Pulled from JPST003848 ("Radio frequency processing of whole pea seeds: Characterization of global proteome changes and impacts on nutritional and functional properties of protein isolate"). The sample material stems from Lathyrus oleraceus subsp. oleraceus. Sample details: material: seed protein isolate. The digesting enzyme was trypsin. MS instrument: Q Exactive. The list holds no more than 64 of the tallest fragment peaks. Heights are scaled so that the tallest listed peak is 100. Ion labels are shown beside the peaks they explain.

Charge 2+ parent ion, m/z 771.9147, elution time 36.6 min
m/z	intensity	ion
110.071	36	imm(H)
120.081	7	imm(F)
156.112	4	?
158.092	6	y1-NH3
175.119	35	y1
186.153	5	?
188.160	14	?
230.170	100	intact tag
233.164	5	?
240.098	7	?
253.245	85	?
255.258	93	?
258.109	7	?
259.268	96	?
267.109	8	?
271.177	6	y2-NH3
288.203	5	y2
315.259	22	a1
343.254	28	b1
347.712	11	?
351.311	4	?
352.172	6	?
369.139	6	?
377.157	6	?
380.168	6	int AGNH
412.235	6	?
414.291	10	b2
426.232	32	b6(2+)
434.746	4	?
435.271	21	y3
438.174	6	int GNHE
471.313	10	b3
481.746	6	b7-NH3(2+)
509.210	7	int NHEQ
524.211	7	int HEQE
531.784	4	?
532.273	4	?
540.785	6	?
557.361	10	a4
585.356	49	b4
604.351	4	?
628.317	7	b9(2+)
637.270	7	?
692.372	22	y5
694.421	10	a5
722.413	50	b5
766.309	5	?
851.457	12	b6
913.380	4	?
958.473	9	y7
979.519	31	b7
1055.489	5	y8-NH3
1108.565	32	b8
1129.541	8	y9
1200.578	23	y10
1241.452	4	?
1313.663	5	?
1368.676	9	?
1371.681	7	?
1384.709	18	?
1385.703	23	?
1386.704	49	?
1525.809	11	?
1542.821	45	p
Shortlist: {"(+229.16)-LAGNHEQEFLR": 0.99}
Intensity explained: 56% | Measured neutral mass: 1541.815 Da | Stretches of unproven order: none